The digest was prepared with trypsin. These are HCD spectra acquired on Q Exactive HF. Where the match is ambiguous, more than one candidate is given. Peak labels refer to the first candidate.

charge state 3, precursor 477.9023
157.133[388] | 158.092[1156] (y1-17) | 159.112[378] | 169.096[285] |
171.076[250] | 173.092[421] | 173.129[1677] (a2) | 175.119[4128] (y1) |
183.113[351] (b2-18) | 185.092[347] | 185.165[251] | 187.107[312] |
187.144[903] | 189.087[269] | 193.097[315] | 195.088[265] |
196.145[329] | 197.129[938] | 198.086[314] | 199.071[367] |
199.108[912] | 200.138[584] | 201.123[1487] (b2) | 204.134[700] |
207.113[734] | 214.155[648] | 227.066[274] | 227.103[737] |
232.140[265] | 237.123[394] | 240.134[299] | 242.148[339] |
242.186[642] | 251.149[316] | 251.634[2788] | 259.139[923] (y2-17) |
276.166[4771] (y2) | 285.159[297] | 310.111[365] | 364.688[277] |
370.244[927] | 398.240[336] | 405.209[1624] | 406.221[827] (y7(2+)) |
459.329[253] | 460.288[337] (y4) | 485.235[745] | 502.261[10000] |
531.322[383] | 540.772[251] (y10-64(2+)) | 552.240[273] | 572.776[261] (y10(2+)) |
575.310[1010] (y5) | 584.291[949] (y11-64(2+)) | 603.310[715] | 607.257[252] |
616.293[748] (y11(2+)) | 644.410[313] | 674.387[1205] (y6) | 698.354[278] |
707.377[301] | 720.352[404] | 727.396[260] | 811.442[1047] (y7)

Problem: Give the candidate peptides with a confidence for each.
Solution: VTSGM(ox)EHVDAITR
Reliability: 0.99
Runners-up: none found

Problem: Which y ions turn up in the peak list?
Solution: y1, y2, y4, y5, y6, y7, y10 and y11.